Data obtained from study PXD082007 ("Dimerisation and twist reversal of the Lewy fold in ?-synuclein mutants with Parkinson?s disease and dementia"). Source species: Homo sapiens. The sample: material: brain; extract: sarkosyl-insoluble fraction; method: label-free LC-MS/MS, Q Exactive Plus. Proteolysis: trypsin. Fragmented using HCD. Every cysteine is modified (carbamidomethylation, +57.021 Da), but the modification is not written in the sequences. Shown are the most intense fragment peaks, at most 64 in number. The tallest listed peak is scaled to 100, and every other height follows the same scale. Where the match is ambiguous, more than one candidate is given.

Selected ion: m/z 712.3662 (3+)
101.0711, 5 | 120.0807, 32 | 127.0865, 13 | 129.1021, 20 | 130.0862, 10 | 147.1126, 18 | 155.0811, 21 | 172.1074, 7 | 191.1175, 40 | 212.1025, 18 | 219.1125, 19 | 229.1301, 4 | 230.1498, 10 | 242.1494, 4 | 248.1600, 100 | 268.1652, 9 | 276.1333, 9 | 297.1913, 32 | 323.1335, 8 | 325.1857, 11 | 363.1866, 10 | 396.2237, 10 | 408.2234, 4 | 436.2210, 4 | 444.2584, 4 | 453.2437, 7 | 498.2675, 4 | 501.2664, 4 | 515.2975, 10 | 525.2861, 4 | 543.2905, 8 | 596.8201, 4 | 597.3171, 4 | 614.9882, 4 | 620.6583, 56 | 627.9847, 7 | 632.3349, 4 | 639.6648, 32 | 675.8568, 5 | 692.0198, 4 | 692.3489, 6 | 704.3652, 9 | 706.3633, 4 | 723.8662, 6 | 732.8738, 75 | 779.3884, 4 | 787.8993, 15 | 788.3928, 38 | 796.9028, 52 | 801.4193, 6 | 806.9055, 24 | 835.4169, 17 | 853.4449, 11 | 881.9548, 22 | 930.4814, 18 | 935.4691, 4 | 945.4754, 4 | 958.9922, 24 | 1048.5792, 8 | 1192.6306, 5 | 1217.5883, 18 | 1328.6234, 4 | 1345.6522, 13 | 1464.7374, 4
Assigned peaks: {"101.07": "imm(Q)", "120.08": "imm(F)", "127.09": "int GP-CO", "129.10": "y(1)-H2O", "130.09": "y(1)-NH3", "147.11": "y(1)", "155.08": "int GP", "191.12": "a(2)", "212.10": "int GPG", "219.11": "b(2)", "230.15": "y(2)-H2O", "242.15": "int LQ", "248.16": "y(2)", "268.17": "int PGL", "276.13": "b(3)", "325.19": "int GPGL", "363.19": "y(3)", "396.22": "int PGLQ", "453.24": "int PGLQG", "515.30": "a(6)", "525.29": "b(6)-H2O", "543.29": "b(6)", "596.82": "y(11)²⁺", "597.32": "y(11)²⁺ isotope", "620.66": "y(19)³⁺", "632.33": "y(12)²⁺", "639.66": "y(20)³⁺", "675.86": "y(13)²⁺", "704.37": "y(14)²⁺", "723.87": "y(15)-H2O²⁺", "732.87": "y(15)²⁺", "787.90": "y(16)-H2O²⁺", "788.39": "y(16)-NH3²⁺", "796.90": "y(16)²⁺", "853.44": "y(17)²⁺", "881.95": "y(18)²⁺", "930.48": "y(19)²⁺", "935.47": "b(20)-H2O²⁺", "958.99": "y(20)²⁺", "1048.58": "y(9)", "1192.63": "y(11)", "1464.74": "y(15)"}
Best candidate: AFGPGLQGGSAGSPARFTIDTK - 99%
PTMs: none
Formula: C94H147N27O30
Mass error: -1.8 ppm
Cleavages seen: 14 of 21
Protein's organism: Homo sapiens
Observed mass: 2134.077 Da